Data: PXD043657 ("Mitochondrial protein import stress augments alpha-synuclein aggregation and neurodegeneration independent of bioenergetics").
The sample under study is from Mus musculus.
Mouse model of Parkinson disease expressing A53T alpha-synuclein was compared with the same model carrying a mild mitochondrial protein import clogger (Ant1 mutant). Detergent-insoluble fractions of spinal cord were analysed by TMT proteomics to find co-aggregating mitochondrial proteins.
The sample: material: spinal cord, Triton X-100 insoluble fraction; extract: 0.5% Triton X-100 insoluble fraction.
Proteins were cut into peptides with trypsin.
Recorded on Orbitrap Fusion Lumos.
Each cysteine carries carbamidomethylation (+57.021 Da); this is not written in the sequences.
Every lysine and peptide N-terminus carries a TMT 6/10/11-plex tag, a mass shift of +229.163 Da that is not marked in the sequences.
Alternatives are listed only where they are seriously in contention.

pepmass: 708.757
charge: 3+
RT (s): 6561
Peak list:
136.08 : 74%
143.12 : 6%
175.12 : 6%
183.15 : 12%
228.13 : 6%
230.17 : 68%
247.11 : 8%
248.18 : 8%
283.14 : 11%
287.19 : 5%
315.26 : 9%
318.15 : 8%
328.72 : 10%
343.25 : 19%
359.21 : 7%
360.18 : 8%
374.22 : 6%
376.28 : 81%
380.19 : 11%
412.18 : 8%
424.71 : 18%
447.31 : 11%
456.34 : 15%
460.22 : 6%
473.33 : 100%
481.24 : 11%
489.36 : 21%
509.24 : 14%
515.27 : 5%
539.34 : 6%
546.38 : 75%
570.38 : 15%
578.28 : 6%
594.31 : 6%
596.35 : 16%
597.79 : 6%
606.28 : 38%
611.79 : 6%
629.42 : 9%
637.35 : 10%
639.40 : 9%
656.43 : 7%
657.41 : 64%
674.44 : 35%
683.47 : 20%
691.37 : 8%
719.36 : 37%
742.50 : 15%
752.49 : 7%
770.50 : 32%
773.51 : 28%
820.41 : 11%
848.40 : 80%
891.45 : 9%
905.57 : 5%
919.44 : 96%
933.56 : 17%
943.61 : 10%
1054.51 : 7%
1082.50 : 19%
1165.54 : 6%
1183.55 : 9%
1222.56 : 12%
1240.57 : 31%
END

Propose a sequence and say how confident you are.
LINSLYPPGQEPIPK
Posterior probability: 99%

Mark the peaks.
Y immonium 136.08
whole tag 230.17
int. PGQ 283.14
a1 315.26
b1 343.25
y1 376.28
int. PPGQ 380.19
int. PGQE 412.18
b2 456.34
y2 473.33
int. PPGQE 509.24
b3 570.38
y9++ 596.35
a4 629.42
b4-H2O 639.40
b4 657.41
y4 683.47
a5 742.50
b5-H2O 752.49
b5 770.50
a6 905.57
b6 933.56
Probably co-isolated: ESCLEAYTGIVQGLK/3 at m/z 709.39, with y2 489.36, y3 546.38, b3 606.28, y4 674.44, b4 719.36, y5 773.51, b5 848.40, b6 919.44, y7 943.61, b7 1082.50, b8 1183.55, b9 1240.57